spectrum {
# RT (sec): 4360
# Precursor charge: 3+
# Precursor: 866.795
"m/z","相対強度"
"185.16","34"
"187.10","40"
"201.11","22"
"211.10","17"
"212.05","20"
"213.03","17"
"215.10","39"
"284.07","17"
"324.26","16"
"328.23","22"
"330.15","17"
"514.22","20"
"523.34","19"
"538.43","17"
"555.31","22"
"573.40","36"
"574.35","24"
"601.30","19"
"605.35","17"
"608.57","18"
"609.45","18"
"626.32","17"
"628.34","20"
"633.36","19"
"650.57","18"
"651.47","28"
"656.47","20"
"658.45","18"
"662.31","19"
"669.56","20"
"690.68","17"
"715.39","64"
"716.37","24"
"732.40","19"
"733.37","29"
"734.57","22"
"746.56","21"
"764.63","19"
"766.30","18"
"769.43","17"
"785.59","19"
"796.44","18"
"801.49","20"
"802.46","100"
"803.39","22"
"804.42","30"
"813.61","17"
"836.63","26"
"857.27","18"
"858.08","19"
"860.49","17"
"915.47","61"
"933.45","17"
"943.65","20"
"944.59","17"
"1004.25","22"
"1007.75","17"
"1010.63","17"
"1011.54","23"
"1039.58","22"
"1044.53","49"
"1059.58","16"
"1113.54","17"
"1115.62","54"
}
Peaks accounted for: 185.16 -> y1; 514.22 -> y4; 628.34 -> y5; 715.39 -> y6; 802.46 -> y7; 915.47 -> y8; 1044.53 -> y9; 1115.62 -> y10; 766.30 -> y14²⁺; 215.10 -> b2; 328.23 -> b3; 538.43 -> b5; 764.63 -> b7; 746.56 -> b7-H2O; 187.10 -> a2; 651.47 -> b6 or y12²⁺; 716.37 -> y6 isotope; 803.39 -> y7 isotope
Call: TLLPLLLESSTESVAEISSNSLER[Label:13C(6)15N(4)]
P(correct): 0.99
Formula: C105[13C]6H190N24[15N]4O42
Calculated monoisotopic mass: 2597.3675 Da
Matched intensity: 42%
Backbone bonds with an ion: 13 of 23
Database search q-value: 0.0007
Measured neutral mass: 2597.363 Da
Order taken from the database: T1-L2, P4-L5, E8-S10, T11-V14, S21-E23

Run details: The sample is from Homo sapiens. Recorded for this sample: strain: HEK293 Flp-In T-REx; material: whole cell lysate; medium: SILAC DMEM high glucose with 10% dialyzed FBS; time: 72 h after siRNA transfection; silac mix: TRABD siRNA versus non-targeting siRNA. Proteolytic enzyme: trypsin. Instrument and fragmentation method: Orbitrap Ascend, HCD. Fragment masses are of low resolution, good to about 0.5 m/z.